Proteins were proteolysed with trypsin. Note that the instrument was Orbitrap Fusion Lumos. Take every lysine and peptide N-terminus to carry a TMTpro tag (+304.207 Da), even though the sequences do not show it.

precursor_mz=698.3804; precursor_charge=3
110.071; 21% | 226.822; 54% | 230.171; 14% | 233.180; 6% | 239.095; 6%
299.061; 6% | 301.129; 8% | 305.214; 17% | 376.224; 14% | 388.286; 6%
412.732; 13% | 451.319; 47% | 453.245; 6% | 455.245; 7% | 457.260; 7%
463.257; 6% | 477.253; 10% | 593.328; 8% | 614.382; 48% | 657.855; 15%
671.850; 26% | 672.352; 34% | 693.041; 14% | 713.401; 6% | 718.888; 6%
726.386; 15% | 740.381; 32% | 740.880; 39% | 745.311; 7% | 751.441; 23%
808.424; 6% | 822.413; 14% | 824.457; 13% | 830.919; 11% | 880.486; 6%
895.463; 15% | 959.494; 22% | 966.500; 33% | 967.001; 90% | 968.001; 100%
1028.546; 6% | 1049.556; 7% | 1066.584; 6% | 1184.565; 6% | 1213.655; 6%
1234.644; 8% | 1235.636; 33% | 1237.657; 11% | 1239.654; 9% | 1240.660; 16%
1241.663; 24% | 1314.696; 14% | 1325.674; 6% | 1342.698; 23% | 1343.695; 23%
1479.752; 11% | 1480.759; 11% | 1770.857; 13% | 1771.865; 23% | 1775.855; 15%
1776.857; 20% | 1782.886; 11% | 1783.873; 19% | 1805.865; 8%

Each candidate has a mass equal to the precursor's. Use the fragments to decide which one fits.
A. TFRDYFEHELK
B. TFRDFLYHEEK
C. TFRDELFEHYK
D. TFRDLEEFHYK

C, TFRDELFEHYK.

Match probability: 99%
Ion assignments: 451.319 is y1, 614.382 is y2, 751.441 is y3, 376.224 is y3 2+, 880.486 is y4, 824.457 is b4, 412.732 is b4 2+, 477.253 is b5 2+, 1066.584 is b6, 1213.655 is b7, 1342.698 is b8, 671.850 is b8 2+, 1479.752 is b9, 740.381 is b9 2+, 1049.556 is b6-NH3, 1325.674 is b8-NH3, 1314.696 is a8, 110.071 is Imm-H, 305.214 is intact tag, 672.352 is b8 2+ 13C, 740.880 is b9 2+ 13C, 1343.695 is b8 13C, 1480.759 is b9 13C